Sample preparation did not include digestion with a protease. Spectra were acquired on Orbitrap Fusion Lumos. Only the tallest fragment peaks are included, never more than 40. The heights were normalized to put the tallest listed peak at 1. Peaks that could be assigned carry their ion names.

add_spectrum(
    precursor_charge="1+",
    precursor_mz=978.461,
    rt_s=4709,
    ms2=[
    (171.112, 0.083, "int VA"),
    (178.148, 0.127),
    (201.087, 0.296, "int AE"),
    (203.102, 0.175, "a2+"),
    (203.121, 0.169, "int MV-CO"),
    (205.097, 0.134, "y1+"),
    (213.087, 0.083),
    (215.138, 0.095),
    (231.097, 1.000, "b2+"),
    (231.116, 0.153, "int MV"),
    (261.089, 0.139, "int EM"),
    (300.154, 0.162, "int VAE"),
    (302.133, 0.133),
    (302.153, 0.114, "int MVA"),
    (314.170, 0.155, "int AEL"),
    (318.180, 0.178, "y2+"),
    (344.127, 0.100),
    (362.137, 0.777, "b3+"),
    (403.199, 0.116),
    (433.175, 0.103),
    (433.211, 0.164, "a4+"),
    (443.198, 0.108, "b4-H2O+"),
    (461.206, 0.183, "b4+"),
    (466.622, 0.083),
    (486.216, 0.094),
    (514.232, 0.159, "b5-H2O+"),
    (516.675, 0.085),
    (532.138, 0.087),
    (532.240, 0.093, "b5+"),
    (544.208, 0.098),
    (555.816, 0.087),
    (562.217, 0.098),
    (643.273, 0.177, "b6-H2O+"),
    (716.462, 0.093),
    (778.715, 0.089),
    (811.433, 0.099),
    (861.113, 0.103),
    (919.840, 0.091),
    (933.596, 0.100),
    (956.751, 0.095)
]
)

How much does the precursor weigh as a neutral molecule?
The value is 977.454 Da, the product of (m/z − 1.00728) and 1.

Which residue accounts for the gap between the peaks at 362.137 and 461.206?
They sit 99.069 apart, and that matches valine (V) (residue mass 99.068).

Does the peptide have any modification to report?
Nope.

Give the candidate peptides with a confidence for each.
TEMVAELW
Confidence: 99%

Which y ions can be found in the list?
y1 and y2.